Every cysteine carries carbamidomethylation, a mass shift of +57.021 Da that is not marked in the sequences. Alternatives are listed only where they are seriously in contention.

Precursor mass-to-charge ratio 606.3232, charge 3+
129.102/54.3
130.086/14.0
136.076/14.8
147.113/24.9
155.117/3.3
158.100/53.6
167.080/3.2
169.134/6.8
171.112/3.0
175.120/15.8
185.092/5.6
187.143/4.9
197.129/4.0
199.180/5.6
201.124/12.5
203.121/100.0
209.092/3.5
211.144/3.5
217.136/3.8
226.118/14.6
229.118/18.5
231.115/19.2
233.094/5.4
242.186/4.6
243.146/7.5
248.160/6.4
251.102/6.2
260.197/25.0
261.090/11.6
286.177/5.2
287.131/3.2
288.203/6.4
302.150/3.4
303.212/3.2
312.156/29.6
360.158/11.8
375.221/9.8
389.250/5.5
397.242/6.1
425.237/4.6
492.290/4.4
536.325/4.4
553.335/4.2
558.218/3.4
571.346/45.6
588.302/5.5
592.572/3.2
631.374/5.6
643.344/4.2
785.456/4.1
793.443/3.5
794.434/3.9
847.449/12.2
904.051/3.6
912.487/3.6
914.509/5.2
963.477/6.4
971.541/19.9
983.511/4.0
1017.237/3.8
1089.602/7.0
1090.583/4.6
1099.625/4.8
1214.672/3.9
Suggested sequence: MVEMLNKGETLPVDLK (confidence 0.99)
Mods: none | Chemical formula: C79H137N19O25S2 | Precursor error: +0.2 ppm | Bond coverage: 9 of 15 | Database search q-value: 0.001 | Stretches of unproven order: M1-V2, M4-N6, E9-L11, P12-V13
Marked peaks:
129.102/54.3 y1-H2O
130.086/14.0 y1-NH3
136.076/14.8 none
147.113/24.9 y1
155.117/3.3 none
158.100/53.6 none
167.080/3.2 none
169.134/6.8 PV-CO internal
171.112/3.0 none
175.120/15.8 none
185.092/5.6 none
187.143/4.9 none
197.129/4.0 PV internal
199.180/5.6 none
201.124/12.5 VE-CO internal
203.121/100.0 a2
209.092/3.5 none
211.144/3.5 LP internal
217.136/3.8 none
226.118/14.6 none
229.118/18.5 VE internal
231.115/19.2 b2
233.094/5.4 EM-CO internal
242.186/4.6 y2-H2O
243.146/7.5 NK internal
248.160/6.4 none
251.102/6.2 none
260.197/25.0 y2
261.090/11.6 EM internal
286.177/5.2 y5++
287.131/3.2 none
288.203/6.4 none
302.150/3.4 none
303.212/3.2 none
312.156/29.6 PVD internal
360.158/11.8 b3
375.221/9.8 y3
389.250/5.5 none
397.242/6.1 none
425.237/4.6 LPVD internal
492.290/4.4 none
536.325/4.4 none
553.335/4.2 y5-H2O
558.218/3.4 none
571.346/45.6 y5
588.302/5.5 none
592.572/3.2 none
631.374/5.6 none
643.344/4.2 none
785.456/4.1 none
793.443/3.5 none
794.434/3.9 none
847.449/12.2 none
904.051/3.6 none
912.487/3.6 none
914.509/5.2 y8
963.477/6.4 none
971.541/19.9 y9
983.511/4.0 none
1017.237/3.8 none
1089.602/7.0 none
1090.583/4.6 none
1099.625/4.8 y10
1214.672/3.9 none

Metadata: The digestion used trypsin. Mass spectrometer: Q Exactive. Fragmentation method: HCD.